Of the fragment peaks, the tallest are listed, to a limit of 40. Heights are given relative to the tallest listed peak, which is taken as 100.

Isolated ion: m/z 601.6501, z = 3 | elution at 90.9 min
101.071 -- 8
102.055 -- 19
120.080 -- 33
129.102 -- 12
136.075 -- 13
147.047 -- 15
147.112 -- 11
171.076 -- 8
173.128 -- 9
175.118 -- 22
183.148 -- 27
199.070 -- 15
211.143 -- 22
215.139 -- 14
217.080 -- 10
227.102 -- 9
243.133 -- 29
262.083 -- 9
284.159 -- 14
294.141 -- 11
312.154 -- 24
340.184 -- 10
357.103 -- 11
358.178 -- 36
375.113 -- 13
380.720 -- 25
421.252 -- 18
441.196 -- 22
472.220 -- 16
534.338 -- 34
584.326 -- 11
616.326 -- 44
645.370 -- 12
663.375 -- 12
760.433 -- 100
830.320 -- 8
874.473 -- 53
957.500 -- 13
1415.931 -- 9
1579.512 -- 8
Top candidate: ESIELPLM[Oxidation]NPELFVR, confident
Modifications: oxidation on M8 | Elemental formula: C81H131N19O25S | Precursor error: +0.0 ppm | Share of listed intensity explained: 79% | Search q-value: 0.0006 | Precursor neutral mass: 1801.928 Da
Fragment annotation:
101.071 -- 8 <unassigned>
102.055 -- 19 <a1>
120.080 -- 33 <imm. F>
129.102 -- 12 <unassigned>
136.075 -- 13 <unassigned>
147.047 -- 15 <unassigned>
147.112 -- 11 <unassigned>
171.076 -- 8 <unassigned>
173.128 -- 9 <unassigned>
175.118 -- 22 <y1>
183.148 -- 27 <LP-CO internal>
199.070 -- 15 <b2-H2O>
211.143 -- 22 <LP internal>
215.139 -- 14 <IE-CO internal>
217.080 -- 10 <b2>
227.102 -- 9 <PE internal>
243.133 -- 29 <IE internal>
262.083 -- 9 <M[Oxidation]N internal>
284.159 -- 14 <unassigned>
294.141 -- 11 <unassigned>
312.154 -- 24 <b3-H2O>
340.184 -- 10 <ELP internal>
357.103 -- 11 <unassigned>
358.178 -- 36 <PLM[Oxidation] internal>
375.113 -- 13 <unassigned>
380.720 -- 25 <y6(2+)>
421.252 -- 18 <y3>
441.196 -- 22 <b4-H2O>
472.220 -- 16 <PLM[Oxidation]N internal>
534.338 -- 34 <y4>
584.326 -- 11 <y10-CH4SO(2+)>
616.326 -- 44 <y10(2+)>
645.370 -- 12 <y5-H2O>
663.375 -- 12 <y5>
760.433 -- 100 <y6>
830.320 -- 8 <unassigned>
874.473 -- 53 <y7>
957.500 -- 13 <unassigned>
1415.931 -- 9 <unassigned>
1579.512 -- 8 <unassigned>

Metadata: The sample originates from Marchantia polymorpha. Conditions of this sample: run type: fraction series; material: thallus with rhizoids; pooled conditions: Tak-1, Tak-2, Mpfer-1, Mpmri-1; extract: strong cation exchange fractionation; fraction: SCX fraction 6. Digestion was done with trypsin. The mass spectrometer used was Q Exactive Plus, with HCD as the fragmentation method.